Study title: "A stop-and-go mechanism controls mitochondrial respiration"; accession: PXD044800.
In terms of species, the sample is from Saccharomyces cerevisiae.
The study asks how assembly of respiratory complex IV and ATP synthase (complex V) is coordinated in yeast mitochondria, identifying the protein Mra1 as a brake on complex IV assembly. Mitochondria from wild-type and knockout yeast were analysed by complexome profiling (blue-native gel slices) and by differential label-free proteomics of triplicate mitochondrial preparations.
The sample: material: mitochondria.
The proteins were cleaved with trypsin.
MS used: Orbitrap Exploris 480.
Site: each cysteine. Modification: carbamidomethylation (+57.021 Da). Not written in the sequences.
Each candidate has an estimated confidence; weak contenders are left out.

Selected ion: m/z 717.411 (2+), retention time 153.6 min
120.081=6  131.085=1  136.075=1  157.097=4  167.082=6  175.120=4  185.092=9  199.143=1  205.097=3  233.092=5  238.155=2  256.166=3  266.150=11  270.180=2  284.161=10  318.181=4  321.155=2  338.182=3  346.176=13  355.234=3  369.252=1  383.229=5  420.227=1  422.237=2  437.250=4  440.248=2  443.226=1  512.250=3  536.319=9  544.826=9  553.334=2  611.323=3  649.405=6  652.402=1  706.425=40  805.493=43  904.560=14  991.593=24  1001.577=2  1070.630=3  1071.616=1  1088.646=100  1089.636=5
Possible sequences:
1) [+27.9949]-GFLPSVVGIVVYR (85%)
2) something else (15%)
Calculated monoisotopic mass: 1432.8078 Da; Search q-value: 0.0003; Protein: ADP,ATP carrier protein 2 (PET9, P18239); Residues: 192-204
Annotation: 120.081 (imm(F)), 136.075 (imm(Y)), 157.097 (internal-VG), 167.082 (internal-PS-H2O), 175.120 (y1+), 185.092 (internal-PS), 199.143 (internal-VV), 205.097 (a2+), 233.092 (b2+), 256.166 (internal-VVG), 266.150 (internal-PSV-H2O), 270.180 (internal-VGI), 284.161 (internal-PSV), 318.181 (a3+), 321.155 (y2-NH3+), 338.182 (y2+), 346.176 (b3+), 369.252 (internal-VVGI), 383.229 (internal-PSVV), 420.227 (y3-NH3+), 437.250 (y3+), 440.248 (internal-PSVVG), 443.226 (b4+), 512.250 (b5-H2O+), 536.319 (y4+), 544.826 (y10++), 553.334 (internal-PSVVGI), 611.323 (b6-H2O+), 649.405 (y5+), 706.425 (y6+), 805.493 (y7+), 904.560 (y8+), 991.593 (y9+), 1070.630 (y10-H2O+), 1071.616 (y10-NH3+), 1088.646 (y10+)